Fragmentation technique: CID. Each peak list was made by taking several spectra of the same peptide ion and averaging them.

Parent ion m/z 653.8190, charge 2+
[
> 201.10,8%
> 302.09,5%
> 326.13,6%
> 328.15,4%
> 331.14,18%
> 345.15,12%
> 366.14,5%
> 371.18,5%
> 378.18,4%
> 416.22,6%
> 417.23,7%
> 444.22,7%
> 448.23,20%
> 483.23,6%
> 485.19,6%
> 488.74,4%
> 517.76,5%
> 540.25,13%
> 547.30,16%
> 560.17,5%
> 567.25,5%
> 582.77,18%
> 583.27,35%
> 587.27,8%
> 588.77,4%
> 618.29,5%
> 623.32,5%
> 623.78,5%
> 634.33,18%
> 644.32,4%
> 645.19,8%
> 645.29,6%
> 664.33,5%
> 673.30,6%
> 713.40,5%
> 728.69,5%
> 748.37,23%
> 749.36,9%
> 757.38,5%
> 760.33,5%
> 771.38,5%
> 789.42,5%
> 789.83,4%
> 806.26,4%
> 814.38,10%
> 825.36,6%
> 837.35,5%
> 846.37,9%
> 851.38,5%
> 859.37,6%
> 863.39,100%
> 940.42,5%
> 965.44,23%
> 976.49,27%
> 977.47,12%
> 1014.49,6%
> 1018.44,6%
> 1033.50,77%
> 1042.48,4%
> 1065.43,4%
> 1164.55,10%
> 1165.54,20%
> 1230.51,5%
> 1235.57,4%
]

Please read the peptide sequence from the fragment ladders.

With a charge of 2+, the precursor at m/z 653.8190 amounts to 1305.623 Da as a neutral molecule.

y series (read from the C-terminus; start 19.018, water plus a proton):
y(n) 448.23: +429.21 = residues not identified by this step
y(n) 547.30: +99.07 = V
y(n) 634.33: +87.03 = S
y(n) 748.37: +114.04 = N
y(n) 863.39: +115.02 = D
y(n) 976.49: +113.10 = L/I
y(n) 1033.50: +57.01 = G
y(n) 1164.55: +131.05 = M
y(n) 1235.57: +71.02 = A
Whole peptide (MH+) minus the last y ion: 71.06 = A

Here is the b series, read from the N-terminus and starting from a proton (1.007):
b(n) 331.14: +330.13 = residues not identified by this step
b(n) 444.22: +113.08 = L/I
b(n) 760.33: +316.11 = residues not identified by this step

Reading, N- to C-terminus: AAMGLDNSV<429.21> (unresolved stretches are given as masses). Any L could be I.

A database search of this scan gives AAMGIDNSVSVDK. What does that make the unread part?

- SVDK: calculated 429.222, observed 429.21
Total: 1305.623 Da calculated, 1305.623 Da from the precursor.

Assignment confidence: almost certain
Peak identities:
331.14 b4
416.22 a5
444.22 b5
448.23 y4
488.74 y9 2+
547.30 y5
582.77 y11 2+
618.29 y12 2+
634.33 y6
645.29 parent-NH3 2+
748.37 y7
749.36 y7 13C
760.33 b8
846.37 y8-NH3
859.37 b9
863.39 y8
976.49 y9
977.47 y9 13C
1033.50 y10
1164.55 y11
1235.57 y12